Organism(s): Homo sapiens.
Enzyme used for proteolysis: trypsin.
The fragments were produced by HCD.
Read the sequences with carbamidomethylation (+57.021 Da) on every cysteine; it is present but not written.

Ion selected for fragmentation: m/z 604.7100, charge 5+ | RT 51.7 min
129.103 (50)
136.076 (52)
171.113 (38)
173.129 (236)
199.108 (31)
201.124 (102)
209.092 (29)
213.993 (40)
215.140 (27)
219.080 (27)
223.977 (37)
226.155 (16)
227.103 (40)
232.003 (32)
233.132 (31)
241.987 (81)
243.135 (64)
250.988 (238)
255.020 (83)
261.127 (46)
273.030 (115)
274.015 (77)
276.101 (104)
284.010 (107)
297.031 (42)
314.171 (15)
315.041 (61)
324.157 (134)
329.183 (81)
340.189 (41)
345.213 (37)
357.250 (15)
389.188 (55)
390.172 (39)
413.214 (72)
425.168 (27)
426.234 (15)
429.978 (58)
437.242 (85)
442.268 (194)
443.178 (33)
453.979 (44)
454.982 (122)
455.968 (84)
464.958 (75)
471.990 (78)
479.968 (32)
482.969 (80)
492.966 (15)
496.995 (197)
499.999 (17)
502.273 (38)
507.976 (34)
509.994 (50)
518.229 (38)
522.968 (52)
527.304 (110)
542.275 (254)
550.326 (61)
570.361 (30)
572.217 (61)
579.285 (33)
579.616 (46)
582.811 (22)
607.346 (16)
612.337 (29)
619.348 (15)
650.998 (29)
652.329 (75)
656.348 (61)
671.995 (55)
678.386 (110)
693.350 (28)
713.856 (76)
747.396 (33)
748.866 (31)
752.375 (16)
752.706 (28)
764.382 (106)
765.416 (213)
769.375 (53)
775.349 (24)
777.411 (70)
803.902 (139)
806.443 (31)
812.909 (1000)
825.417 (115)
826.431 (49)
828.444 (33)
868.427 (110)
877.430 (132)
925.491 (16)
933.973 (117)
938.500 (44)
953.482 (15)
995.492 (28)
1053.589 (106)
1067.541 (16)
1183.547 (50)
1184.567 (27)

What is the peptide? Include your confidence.
SLQPPELIGAM(+15.99)LEPTDEEPKEEKPPTK [99%]

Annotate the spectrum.
y1-18 (129.103); IG internal (171.113); a2 (173.129); PT internal (199.108); b2 (201.124); PE-18 internal (209.092); EL-28 internal (215.140); AM(+15.99) internal (219.080); PK internal (226.155); PE internal (227.103); M(+15.99)L-28 internal (233.132); EL internal (243.135); M(+15.99)L internal (261.127); GAM(+15.99) internal (276.101); PPE internal (324.157); b3 (329.183); PEL internal (340.189); y3 (345.213); IGAM(+15.99) internal (389.188); M(+15.99)LE internal (390.172); b4 (426.234); PPEL internal (437.242); y4 (442.268); EPTD internal (443.178); y9(2+) (527.304); y14(3+) (542.275); PPELI internal (550.326); y5 (570.361); PTDEE internal (572.217); y10-18(2+) (582.811); PPELIG internal (607.346); PKEEK internal (612.337); b6 (652.329); y11(2+) (656.348); y17(3+) (671.995); y12(2+) (713.856); b7-18 (747.396); y20(3+) (752.375); y20(3+) isotope (752.706); y13(2+) (764.382); b7 (765.416); y14-18(2+) (803.902); y14(2+) (812.909); y7 (828.444); y15-18(2+) (868.427); y15(2+) (877.430); y16(2+) (933.973); y9 (1053.589)

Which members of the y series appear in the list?
y3, y4, y5, y7, y9, y11, y12, y13, y14, y15, y16, y17 and y20.